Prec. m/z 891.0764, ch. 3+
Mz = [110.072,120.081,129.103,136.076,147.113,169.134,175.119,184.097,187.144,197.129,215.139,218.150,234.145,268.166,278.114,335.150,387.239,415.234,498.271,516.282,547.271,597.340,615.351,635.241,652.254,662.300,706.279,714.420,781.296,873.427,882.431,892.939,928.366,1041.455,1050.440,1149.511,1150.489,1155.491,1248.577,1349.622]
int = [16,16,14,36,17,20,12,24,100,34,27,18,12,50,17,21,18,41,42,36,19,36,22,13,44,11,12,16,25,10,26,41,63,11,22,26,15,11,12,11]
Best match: TISAK(succ)THNSALEYNIFEGMEC(cam)R (fairly high)
Monoisotopic mass: 2670.2054 Da
Mass error: +0.7 ppm
Matched intensity: 45%
Bonds covered: 8 of 21
Observed mass: 2670.207 Da
Residues whose order the peaks leave open: T1-I2, S3-Y13, G18-E20
Fragment annotation:
187.14	a2
928.37	y7
652.25	y5
136.08	Imm-Y
197.13	b2-H2O
215.14	b2
781.30	y6
335.15	y2
547.27	b10-H2O(2+)
278.11	int. YN
120.08	Imm-F
110.07	Imm-H
175.12	y1
1041.46	y8
1155.49	y9

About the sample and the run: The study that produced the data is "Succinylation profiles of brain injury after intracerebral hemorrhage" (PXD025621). This sample is of Mus musculus origin. Brain tissue lysed in urea buffer with nicotinamide and trichostatin A, trypsin-digested, succinyllysine peptides enriched with antibody beads, C18 ZipTip desalting; EASY-nLC 1200 reverse-phase gradient, Q Exactive HF(-X) data-dependent HCD, label-free quantification. The sample: strain: C57BL/6; material: brain tissue; treatment: sham (saline injection); time: 3 days after surgery; extract: succinyllysine-enriched peptides. Proteins were cut into peptides with trypsin. Recorded with HCD fragmentation (instrument: Q Exactive HF).